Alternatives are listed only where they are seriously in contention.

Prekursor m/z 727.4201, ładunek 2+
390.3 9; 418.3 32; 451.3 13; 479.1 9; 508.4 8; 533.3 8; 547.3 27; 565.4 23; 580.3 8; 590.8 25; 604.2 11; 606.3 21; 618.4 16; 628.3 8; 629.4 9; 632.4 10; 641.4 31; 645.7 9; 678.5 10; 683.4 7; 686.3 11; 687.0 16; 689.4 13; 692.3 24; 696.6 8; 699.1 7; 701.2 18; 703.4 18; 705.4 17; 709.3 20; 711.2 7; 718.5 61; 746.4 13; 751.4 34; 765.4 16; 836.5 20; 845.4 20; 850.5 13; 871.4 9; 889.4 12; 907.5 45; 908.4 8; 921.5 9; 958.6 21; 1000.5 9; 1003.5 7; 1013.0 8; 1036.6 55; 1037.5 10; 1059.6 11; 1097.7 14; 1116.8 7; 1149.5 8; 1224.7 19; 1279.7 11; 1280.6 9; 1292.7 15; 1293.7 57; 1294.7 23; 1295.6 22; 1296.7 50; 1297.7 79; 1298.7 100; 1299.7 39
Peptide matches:
  [TMTpro]-LEAAGVITGYR [99%]
Error: -0.3 ppm
Intensity explained: 31%
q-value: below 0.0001
Observed mass: 1452.826 Da
Residues the ladder does not order: none
Annotated peaks: 718.5 precursor-H2O^2+; 1036.6 y10; 907.5 y9; 418.3 b1; 547.3 b2; 958.6 b7; 836.5 y8; 845.4 b6; 618.4 b3; 765.4 y7; 746.4 b5; 689.4 b4; 1059.6 b8; 1279.7 b10; 1037.5 y10 iso1; 390.3 a1; 1280.6 b10 iso1; 908.4 y9 iso1; 1116.8 b9

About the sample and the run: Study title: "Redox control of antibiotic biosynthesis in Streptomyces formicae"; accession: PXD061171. The sample is from Streptomyces formicae. Sample conditions: material: whole-cell biomass; medium: SFM agar; time: 5 days growth. Protease for the digest: trypsin. Run on Orbitrap Eclipse, fragmented with CID. Fragment masses are of low resolution, good to about 0.5 m/z.